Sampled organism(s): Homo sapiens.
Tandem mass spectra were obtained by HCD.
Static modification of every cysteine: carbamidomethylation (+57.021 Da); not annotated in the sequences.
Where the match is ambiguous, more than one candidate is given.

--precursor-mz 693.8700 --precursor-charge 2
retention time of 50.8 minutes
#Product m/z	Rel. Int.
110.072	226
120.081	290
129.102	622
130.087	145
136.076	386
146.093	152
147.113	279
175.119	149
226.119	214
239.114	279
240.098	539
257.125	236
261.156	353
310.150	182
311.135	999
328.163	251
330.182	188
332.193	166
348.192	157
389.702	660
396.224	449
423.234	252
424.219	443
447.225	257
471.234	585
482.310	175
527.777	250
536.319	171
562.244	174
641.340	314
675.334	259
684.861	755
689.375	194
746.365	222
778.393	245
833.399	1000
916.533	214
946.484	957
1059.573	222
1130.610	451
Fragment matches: y8 at 833.399, b3-NH3 at 311.135, y9 at 946.484, precursor-H2O²⁺ at 684.861, y1-H2O at 129.102, b2-NH3 at 240.098, y11 at 1130.610, b4-NH3 at 424.219, y2 at 261.156, y1 at 147.113, b2-H2O at 239.114, y6 at 675.334, y4 at 447.225, b4-H2O at 423.234, b3 at 328.163, b2 at 257.125, y7 at 746.365, y10 at 1059.573, b3-H2O at 310.150, y5 at 562.244, b5-H2O at 536.319, y3 at 332.193, y1-NH3 at 130.087
Proposed peptides: {"QQAIISALDDANK": "90%"}
Chemical formula: C58H99N17O22
Calculated monoisotopic mass: 1385.7151 Da
Explained intensity: 66%
From protein: Outer dynein arm-docking complex subunit 4 (ODAD4, Q96NG3)
Residues: 476-488
Measured neutral mass: 1385.725 Da